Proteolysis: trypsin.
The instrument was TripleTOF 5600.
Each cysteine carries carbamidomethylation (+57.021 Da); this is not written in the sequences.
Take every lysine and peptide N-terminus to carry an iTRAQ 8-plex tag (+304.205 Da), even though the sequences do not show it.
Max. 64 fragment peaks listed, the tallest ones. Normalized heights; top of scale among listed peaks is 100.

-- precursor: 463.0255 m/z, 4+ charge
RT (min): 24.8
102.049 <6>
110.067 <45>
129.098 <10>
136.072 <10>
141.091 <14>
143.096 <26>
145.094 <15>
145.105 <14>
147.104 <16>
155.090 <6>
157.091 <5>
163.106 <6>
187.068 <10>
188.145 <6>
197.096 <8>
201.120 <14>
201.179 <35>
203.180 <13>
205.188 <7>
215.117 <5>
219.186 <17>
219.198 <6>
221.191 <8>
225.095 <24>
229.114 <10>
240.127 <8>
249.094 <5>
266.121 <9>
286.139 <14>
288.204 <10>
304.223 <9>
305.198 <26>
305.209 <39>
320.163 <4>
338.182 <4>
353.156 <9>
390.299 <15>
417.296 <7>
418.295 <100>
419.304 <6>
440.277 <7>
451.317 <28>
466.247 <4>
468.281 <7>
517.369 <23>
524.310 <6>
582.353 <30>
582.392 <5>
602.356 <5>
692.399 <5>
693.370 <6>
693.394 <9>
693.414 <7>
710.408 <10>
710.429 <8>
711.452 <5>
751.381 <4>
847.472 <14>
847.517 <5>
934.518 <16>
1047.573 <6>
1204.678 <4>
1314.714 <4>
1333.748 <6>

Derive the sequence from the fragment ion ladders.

A precursor at m/z 463.0255 with charge 4+ means a neutral mass of 1848.073 Da.

Beginning at water plus a proton (19.018), read the y ions from the C-terminus:
y1 451.317: +432.299 = K(+304.21)
y2 582.353: +131.036 = M
y3 710.408: +128.055 = Q
y4 847.472: +137.064 = H
y5 934.518: +87.046 = S
MH+ - last y ion: 914.56 = an unassigned stretch

We read the b series from the N-terminus, starting from a proton (1.007):
b1 418.295: +417.288 = L/I with the terminal +304.21
b2 517.369: +99.074 = V

Between the cleavages of b 517.369 and y 934.518, by the precursor mass: 398.20 = an unassigned stretch

Reading, N- to C-terminus: LV[gap 398.20]SHQMK (unresolved stretches are given as masses). Each L may be isoleucine.

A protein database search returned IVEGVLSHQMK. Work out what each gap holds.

EGVL accounts for the 398.20 gap (calc. 398.217).
Total: 1848.075 Da calculated, 1848.073 Da from the precursor.

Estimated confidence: confident
Ions assigned: 286.139 internal-VEG, 305.209 intact tag, 338.182 internal-LSH, 353.156 internal-SHQ, 390.299 a1, 418.295 b1, 451.317 y1, 517.369 b2, 524.310 y6++, 582.353 y2, 602.356 y8++, 692.399 y3-H2O, 693.394 y3-NH3, 710.408 y3, 847.472 y4, 934.518 y5, 1047.573 y6, 1314.714 y9-H2O